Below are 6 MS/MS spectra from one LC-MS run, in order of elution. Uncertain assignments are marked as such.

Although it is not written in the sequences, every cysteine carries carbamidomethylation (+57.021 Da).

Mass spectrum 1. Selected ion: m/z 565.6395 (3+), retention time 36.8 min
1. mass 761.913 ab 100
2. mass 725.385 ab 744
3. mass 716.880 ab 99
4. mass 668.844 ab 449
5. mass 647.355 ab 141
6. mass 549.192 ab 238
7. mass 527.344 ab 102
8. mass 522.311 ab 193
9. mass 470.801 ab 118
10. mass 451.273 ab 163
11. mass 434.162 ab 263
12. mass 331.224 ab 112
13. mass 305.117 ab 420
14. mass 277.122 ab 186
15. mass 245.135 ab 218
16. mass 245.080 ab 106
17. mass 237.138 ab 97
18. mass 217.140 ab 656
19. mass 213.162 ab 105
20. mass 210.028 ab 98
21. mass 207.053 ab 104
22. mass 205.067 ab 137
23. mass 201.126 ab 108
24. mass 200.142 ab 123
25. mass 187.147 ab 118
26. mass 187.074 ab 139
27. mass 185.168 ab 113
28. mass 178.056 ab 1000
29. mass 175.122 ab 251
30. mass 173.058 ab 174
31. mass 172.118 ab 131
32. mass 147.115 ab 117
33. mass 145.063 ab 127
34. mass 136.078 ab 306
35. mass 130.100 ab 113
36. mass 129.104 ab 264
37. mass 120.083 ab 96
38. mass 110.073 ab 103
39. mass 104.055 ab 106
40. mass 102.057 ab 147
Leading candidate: MIISESSGFAKPDRR isolated at M+1
Conf.: moderate
Measured neutral mass: 1693.897 Da (M+1 peak)
Identified fragments: {"725.385": "y13++", "217.140": "a2", "668.844": "y12++", "175.122": "y1", "245.135": "b2", "102.057": "immonium E", "331.224": "y2", "104.055": "immonium M", "120.083": "immonium F"}

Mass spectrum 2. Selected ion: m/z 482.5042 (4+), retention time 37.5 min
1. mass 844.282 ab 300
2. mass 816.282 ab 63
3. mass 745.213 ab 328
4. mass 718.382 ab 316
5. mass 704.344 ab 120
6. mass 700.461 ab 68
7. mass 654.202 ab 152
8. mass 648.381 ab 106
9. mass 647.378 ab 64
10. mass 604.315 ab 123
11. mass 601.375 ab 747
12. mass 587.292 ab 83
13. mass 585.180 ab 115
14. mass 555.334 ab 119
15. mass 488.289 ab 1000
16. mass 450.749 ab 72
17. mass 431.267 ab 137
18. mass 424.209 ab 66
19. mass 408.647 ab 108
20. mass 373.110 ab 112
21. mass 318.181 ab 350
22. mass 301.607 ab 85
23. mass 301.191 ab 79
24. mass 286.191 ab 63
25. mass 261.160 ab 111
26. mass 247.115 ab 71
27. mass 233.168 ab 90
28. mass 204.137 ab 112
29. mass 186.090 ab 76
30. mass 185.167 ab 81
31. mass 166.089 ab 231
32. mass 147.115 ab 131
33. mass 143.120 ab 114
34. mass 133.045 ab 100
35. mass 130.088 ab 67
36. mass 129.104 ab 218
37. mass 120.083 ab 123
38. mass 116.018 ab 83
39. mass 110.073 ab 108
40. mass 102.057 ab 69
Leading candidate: unidentified
Measured neutral mass: 1925.988 Da

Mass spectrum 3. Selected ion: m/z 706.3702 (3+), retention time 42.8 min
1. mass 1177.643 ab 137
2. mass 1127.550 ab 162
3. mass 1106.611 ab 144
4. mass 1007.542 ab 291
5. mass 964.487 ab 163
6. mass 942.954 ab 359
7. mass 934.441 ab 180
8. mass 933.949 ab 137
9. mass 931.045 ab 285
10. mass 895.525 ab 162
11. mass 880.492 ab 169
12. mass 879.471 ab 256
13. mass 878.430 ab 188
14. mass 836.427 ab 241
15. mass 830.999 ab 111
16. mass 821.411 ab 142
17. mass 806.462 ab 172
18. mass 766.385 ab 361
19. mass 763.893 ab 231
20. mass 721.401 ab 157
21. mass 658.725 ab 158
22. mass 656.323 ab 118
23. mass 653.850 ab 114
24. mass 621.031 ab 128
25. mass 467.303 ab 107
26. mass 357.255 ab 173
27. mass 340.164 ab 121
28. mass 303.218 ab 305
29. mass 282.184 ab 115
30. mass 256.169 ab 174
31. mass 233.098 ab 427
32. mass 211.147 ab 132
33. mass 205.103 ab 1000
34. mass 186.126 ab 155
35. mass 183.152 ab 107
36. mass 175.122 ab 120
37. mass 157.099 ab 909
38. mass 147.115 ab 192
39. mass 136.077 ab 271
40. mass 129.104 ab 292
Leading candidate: GKPLAPGANPSYQDGAFLGEK
Conf.: high
Bond coverage: 8 of 20; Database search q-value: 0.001; Measured neutral mass: 2116.089 Da
Identified fragments: {"129.104": "y1-H2O", "136.077": "immonium Y", "836.427": "y8", "147.115": "y1", "806.462": "b9", "964.487": "y9", "1127.550": "y10", "721.401": "y7", "186.126": "b2", "656.323": "y12++", "467.303": "b5"}

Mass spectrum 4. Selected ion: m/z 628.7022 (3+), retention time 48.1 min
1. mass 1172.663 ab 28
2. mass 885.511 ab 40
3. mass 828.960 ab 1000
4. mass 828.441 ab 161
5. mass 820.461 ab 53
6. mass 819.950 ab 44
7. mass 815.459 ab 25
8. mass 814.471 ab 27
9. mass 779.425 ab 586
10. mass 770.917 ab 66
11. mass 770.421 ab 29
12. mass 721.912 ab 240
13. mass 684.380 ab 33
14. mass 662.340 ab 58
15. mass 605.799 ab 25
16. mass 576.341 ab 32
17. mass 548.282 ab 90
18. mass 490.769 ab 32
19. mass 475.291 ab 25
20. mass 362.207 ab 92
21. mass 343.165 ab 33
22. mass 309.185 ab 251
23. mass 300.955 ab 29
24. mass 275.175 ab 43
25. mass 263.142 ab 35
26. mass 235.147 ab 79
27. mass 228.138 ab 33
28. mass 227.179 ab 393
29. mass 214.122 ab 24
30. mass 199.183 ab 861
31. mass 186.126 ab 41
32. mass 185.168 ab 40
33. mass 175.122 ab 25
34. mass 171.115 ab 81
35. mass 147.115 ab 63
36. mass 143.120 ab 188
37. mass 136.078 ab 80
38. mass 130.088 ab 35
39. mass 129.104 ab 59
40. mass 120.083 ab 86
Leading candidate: LIVN[Deamidated]GGRPLSGEITISGAK isolated at M+1
Conf.: high
Bond coverage: 10 of 18; Taxon: Carnobacterium maltaromaticum; Measured neutral mass: 1883.085 Da (M+1 peak)
Identified fragments: {"828.960": "y17++", "199.183": "a2", "779.425": "y16++", "227.179": "b2", "721.912": "y15++", "362.207": "y4", "770.917": "y16-NH3++", "147.115": "y1", "129.104": "y1-H2O", "819.950": "y17-H2O++", "275.175": "y3", "885.511": "y18++", "130.088": "y1-NH3", "576.341": "y6", "770.421": "y16-H2O++", "1172.663": "y12", "475.291": "y5"}

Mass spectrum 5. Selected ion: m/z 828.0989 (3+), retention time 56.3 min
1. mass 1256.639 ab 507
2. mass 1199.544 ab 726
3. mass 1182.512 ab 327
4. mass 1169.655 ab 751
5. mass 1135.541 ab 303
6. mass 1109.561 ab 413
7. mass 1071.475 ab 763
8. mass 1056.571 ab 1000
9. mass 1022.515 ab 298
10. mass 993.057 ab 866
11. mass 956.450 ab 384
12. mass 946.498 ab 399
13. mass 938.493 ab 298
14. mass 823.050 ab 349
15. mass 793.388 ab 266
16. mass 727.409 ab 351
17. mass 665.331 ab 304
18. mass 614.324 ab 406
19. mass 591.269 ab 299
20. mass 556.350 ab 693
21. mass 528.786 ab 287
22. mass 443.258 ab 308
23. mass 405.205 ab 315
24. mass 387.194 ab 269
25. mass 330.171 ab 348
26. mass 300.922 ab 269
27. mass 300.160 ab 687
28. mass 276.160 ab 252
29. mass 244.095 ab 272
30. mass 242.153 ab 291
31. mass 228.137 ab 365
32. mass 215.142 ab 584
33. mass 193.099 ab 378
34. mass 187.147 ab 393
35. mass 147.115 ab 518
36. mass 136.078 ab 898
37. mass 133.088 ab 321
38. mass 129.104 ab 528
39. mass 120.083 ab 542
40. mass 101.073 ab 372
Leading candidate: LTDLLKENELIQDYQM[Oxidation]IEEK isolated at M+1
Conf.: very high
Bond coverage: 13 of 19; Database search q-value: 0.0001; Taxon: Carnobacterium maltaromaticum; Measured neutral mass: 2481.275 Da (M+1 peak)
Identified fragments: {"1056.571": "b9", "136.078": "immonium Y", "1071.475": "y8", "1169.655": "b10", "1199.544": "y9", "215.142": "b2", "129.104": "y1-H2O", "147.115": "y1", "187.147": "a2", "956.450": "y7", "101.073": "immonium Q", "330.171": "b3", "1182.512": "y9-NH3", "405.205": "y3", "443.258": "b4", "665.331": "y5", "1135.541": "y9-CH4SO", "591.269": "y9-H2O++", "242.153": "int(IQ)", "528.786": "b9++", "244.095": "int(EN)", "387.194": "y3-H2O", "793.388": "y6", "276.160": "y2"}

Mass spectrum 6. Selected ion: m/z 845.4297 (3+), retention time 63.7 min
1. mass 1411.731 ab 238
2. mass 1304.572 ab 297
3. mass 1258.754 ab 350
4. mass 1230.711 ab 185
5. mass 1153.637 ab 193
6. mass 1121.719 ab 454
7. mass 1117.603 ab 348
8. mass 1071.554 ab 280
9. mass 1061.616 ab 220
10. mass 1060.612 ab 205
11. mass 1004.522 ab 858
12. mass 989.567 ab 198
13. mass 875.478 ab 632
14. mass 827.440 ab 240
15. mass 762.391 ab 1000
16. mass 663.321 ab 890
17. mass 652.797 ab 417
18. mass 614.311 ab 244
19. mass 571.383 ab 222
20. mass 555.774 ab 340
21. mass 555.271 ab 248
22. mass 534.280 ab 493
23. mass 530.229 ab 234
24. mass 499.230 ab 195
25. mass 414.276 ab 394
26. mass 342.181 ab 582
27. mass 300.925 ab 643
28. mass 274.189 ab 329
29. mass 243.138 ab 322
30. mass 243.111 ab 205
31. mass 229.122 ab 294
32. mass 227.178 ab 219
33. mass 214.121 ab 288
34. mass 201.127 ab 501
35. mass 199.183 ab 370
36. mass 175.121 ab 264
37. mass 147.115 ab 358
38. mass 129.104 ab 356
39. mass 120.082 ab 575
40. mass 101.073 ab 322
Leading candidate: LNKVDM[Oxidation]VDDEELLELVEMEVR
Conf.: high
Bond coverage: 9 of 20; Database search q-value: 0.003; Measured neutral mass: 2533.267 Da
Identified fragments: {"762.391": "y6", "663.321": "y5", "1004.522": "y8", "875.478": "y7", "534.280": "y4", "652.797": "b11++", "1117.603": "y9", "274.189": "y2", "1304.572": "b11", "175.121": "y1"}

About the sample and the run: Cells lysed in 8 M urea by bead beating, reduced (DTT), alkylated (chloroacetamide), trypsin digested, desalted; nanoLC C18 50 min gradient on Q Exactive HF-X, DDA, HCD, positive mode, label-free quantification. Recorded for this sample: material: bacterial cells; medium: meat simulation medium; time: exponential growth phase. Proteins were cut into peptides with trypsin. The mass spectrometer used was Q Exactive HF-X, with HCD as the fragmentation method.